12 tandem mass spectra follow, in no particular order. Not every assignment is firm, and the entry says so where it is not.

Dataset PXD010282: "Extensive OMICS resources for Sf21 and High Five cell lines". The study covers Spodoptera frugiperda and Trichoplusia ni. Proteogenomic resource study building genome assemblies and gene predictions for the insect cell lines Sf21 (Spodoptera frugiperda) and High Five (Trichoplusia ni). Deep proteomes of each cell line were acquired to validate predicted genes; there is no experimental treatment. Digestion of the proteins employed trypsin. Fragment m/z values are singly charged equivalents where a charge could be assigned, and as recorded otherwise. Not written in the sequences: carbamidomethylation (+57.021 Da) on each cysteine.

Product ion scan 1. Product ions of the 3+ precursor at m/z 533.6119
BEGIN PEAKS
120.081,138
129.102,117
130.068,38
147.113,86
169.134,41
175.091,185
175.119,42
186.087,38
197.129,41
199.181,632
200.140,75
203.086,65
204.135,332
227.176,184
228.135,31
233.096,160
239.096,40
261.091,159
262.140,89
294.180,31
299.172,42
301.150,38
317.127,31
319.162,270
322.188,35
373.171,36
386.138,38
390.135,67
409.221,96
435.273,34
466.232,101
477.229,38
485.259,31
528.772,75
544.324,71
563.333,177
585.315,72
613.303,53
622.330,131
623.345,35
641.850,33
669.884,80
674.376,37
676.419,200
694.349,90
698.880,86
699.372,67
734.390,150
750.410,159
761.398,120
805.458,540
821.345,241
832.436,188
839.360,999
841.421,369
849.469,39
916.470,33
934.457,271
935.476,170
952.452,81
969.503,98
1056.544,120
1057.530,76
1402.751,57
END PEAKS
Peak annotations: 147.113 y(1), 262.140 y(2), 674.376 y(6), 761.398 y(7), 832.436 y(8), 969.503 y(9), 485.259 y(9)(2+), 1056.544 y(10), 528.772 y(10)(2+), 585.315 y(11)(2+), 641.850 y(12)(2+), 698.880 y(13)(2+), 734.390 y(14)(2+), 203.086 b(2), 317.127 b(3), 129.102 y(1)-H2O, 373.171 y(3)-H2O, 613.303 b(6)-NH3, 175.091 a(2)
Match: MANLLSHASGILEDK
Assignment confidence: firm, 99%
Runners-up: none close

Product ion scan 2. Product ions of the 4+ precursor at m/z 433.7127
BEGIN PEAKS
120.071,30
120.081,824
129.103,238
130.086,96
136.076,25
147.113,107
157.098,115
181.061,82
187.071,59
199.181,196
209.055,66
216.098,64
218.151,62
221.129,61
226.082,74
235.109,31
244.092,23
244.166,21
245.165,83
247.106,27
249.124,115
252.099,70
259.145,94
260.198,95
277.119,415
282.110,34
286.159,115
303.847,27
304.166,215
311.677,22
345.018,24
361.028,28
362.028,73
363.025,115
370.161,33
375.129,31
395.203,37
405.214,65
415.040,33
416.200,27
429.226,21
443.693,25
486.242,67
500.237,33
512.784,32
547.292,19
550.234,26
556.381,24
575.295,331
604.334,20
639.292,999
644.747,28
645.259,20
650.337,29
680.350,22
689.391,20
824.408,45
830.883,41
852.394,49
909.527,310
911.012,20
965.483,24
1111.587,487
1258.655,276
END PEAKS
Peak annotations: 147.113 y(1), 260.198 y(2), 244.166 y(4)(2+), 909.527 y(7), 303.847 y(7)(3+), 512.784 y(8)(2+), 1111.587 y(9), 1258.655 y(10), 680.350 y(11)(2+), 244.092 b(2), 129.103 y(1)-H2O, 130.086 y(1)-NH3, 547.292 y(9)-H2O(2+), 226.082 b(2)-H2O, 216.098 a(2), 120.081 immonium F
Match: ENETFSDHRENILK
Assignment confidence: firm, 99%
Runners-up: none close

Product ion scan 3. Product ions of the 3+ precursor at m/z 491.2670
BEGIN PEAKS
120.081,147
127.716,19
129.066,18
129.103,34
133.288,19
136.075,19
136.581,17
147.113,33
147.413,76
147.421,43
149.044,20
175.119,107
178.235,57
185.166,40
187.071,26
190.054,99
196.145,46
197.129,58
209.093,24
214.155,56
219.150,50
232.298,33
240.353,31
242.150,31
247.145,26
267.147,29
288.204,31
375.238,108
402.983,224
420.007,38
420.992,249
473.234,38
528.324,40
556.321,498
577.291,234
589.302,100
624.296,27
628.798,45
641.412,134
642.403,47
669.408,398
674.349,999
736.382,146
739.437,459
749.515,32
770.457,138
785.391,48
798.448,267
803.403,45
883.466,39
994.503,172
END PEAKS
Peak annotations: 175.119 y(1), 288.204 y(2), 375.238 y(3), 577.291 y(5), 674.349 y(6), 556.321 b(6), 669.408 b(7), 798.448 b(8), 473.234 y(4)-NH3, 785.391 y(7)-H2O, 528.324 a(6), 641.412 a(7), 770.457 a(8)
Match: RAALSGLEPSDSIR
Assignment confidence: firm, 99%
Runners-up: none close

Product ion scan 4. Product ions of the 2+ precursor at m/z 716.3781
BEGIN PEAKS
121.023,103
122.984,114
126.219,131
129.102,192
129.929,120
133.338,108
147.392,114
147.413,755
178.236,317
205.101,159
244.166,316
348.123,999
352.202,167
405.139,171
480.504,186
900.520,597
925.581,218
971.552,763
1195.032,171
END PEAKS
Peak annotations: 244.166 y(2), 900.520 y(8), 971.552 y(9), 348.123 b(3), 129.102 y(1)-H2O, 205.101 a(2)
Match: MTDLANATIEKPK
Assignment confidence: good, 90%
Runners-up: none close

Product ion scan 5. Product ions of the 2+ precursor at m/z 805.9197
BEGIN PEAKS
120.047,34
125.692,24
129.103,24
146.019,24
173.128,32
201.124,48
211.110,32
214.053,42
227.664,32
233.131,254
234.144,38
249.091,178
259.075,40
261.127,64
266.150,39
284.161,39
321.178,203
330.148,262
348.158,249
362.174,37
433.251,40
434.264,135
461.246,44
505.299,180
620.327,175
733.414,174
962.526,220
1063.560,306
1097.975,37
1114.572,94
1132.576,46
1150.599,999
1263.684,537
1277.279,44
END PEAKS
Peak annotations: 234.144 y(2), 321.178 y(3), 434.264 y(4), 505.299 y(5), 620.327 y(6), 733.414 y(7), 962.526 y(9), 1063.560 y(10), 1150.599 y(11), 1263.684 y(12), 201.124 b(2), 348.158 b(3), 461.246 b(4), 129.103 y(1)-H2O, 1132.576 y(11)-H2O, 284.161 b(3)-CH4SO, 330.148 b(3)-H2O, 173.128 a(2), 433.251 a(4), 233.131 int(M(+15.99)I-CO), 249.091 int(TM(+15.99)), 261.127 int(M(+15.99)I), 362.174 int(TM(+15.99)I)
Match: VTM(+15.99)ISTTQLDALSSK
Assignment confidence: firm, 99%
Runners-up: none close

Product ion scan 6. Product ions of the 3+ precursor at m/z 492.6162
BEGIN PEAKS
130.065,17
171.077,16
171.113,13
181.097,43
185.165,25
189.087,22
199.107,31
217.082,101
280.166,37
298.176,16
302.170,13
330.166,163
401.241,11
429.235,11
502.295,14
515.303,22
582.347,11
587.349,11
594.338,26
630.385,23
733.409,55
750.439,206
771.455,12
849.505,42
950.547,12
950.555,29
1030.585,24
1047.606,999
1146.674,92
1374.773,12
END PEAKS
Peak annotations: 582.347 y(5), 750.439 y(7), 849.505 y(8), 950.555 y(9), 1047.606 y(10), 1146.674 y(11), 630.385 y(12)(2+), 217.082 b(2), 330.166 b(3), 429.235 b(4), 733.409 y(7)-NH3, 1030.585 y(10)-NH3, 515.303 y(10)-H2O(2+), 189.087 a(2), 302.170 a(3), 401.241 a(4), 171.113 int(PT-CO), 181.097 int(PT-H2O), 199.107 int(PT), 280.166 int(VPT-H2O), 298.176 int(VPT)
Match: TDLVPTVPAPRPGR
Assignment confidence: firm, 99%
Runners-up: none close

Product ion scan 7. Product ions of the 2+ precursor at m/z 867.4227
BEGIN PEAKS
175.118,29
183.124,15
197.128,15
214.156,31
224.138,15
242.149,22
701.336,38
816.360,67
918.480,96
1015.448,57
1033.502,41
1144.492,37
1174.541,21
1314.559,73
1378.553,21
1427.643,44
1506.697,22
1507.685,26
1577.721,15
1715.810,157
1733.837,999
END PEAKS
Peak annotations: 175.118 y(1), 918.480 y(8), 1033.502 y(9), 1506.697 y(14), 1577.721 y(15), 701.336 b(7), 816.360 b(8), 1174.541 b(12), 1733.837 precursor
Match: RAPGGFDDGTSLWAQR
Assignment confidence: good, 90%
Runners-up: none close

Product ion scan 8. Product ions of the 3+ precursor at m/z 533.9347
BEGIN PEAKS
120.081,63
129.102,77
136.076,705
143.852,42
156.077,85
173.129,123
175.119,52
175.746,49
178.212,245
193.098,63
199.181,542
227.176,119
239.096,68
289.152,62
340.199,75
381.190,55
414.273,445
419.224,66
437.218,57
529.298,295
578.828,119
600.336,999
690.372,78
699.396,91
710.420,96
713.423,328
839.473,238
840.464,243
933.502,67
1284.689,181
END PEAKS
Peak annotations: 414.273 y(4), 529.298 y(5), 600.336 y(6), 713.423 y(7), 933.502 y(9), 129.102 y(1)-H2O, 136.076 immonium Y
Match: SSSEIYGYIADGPIK
Assignment confidence: good, 90%
Runners-up: none close

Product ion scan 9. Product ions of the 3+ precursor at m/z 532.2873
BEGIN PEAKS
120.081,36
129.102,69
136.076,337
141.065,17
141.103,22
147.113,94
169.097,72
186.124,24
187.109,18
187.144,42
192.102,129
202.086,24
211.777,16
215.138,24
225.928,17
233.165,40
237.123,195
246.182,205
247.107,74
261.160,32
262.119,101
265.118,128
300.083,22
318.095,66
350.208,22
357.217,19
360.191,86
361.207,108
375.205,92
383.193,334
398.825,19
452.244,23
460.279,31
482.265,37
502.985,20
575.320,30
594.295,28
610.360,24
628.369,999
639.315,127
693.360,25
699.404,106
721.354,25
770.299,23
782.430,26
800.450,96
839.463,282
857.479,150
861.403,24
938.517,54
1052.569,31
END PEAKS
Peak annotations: 147.113 y(1), 246.182 y(2), 361.207 y(3), 460.279 y(4), 628.369 y(6), 699.404 y(7), 350.208 y(7)(2+), 800.450 y(8), 857.479 y(9), 265.118 b(2), 639.315 b(5), 129.102 y(1)-H2O, 610.360 y(6)-H2O, 839.463 y(9)-H2O, 1052.569 y(11)-H2O, 247.107 b(2)-H2O, 360.191 b(3)-H2O, 721.354 b(6)-NH3, 237.123 a(2), 141.103 int(AP-CO), 169.097 int(AP), 187.144 int(TL-CO), 215.138 int(TL), 233.165 int(LF-CO), 261.160 int(LF), 262.119 int(FN), 375.205 int(LFN), 383.193 int(PAVD), 482.265 int(PAVDV), 120.081 immonium F, 136.076 immonium Y
Match: YTLFNVGTAPAVDVK
Assignment confidence: firm, 99%
Runners-up: none close

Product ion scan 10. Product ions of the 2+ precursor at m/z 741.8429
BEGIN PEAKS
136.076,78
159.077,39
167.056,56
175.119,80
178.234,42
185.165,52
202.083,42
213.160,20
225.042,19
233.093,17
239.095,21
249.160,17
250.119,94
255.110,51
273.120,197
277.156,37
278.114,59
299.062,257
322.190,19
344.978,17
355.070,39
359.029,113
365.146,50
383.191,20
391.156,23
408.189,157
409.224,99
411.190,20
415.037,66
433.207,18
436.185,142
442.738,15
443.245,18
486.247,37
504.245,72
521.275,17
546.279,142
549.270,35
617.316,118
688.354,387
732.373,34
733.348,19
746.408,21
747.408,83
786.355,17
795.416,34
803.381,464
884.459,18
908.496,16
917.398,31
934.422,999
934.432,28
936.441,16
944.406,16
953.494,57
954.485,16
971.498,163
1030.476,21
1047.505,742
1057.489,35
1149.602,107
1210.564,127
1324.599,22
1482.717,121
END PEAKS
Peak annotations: 175.119 y(1), 322.190 y(2), 409.224 y(3), 546.279 y(4), 617.316 y(5), 688.354 y(6), 803.381 y(7), 934.422 y(8), 1047.505 y(9), 1210.564 y(10), 159.077 b(2), 273.120 b(3), 436.185 b(4), 549.270 b(5), 786.355 y(7)-NH3, 917.398 y(8)-NH3, 1030.476 y(9)-NH3, 255.110 b(3)-H2O, 408.189 a(4), 521.275 a(5), 202.083 int(SN), 249.160 int(YL-CO), 250.119 int(NY-CO), 277.156 int(YL), 278.114 int(NY), 365.146 int(SNY), 136.076 immonium Y
Match: ASNYLMDAAHSFR
Assignment confidence: firm, 99%
Runners-up: none close

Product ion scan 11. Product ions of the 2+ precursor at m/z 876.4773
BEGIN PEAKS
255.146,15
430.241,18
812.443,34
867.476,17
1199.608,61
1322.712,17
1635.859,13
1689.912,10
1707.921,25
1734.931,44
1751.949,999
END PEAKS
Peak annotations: 430.241 y(4), 1199.608 y(11), 1322.712 b(12), 255.146 y(2)-NH3, 1635.859 y(15)-NH3, 867.476 precursor-H2O(2+), 1751.949 precursor
Match: VPTVRPAELMVEASPR
Assignment confidence: tentative, 60%
Runners-up: none close

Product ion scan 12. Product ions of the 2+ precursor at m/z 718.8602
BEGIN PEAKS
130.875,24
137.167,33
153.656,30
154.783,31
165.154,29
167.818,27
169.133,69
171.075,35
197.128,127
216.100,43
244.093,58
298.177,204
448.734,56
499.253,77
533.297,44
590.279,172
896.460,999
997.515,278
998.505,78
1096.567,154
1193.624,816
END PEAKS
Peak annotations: 533.297 y(5), 896.460 y(8), 448.734 y(8)(2+), 997.515 y(9), 499.253 y(9)(2+), 1096.567 y(10), 1193.624 y(11), 244.093 b(2), 216.100 a(2), 169.133 int(PV-CO), 197.128 int(PV), 298.177 int(PVT)
Match: NEPVTPEHSGTLR
Assignment confidence: good, 90%
Runners-up: none close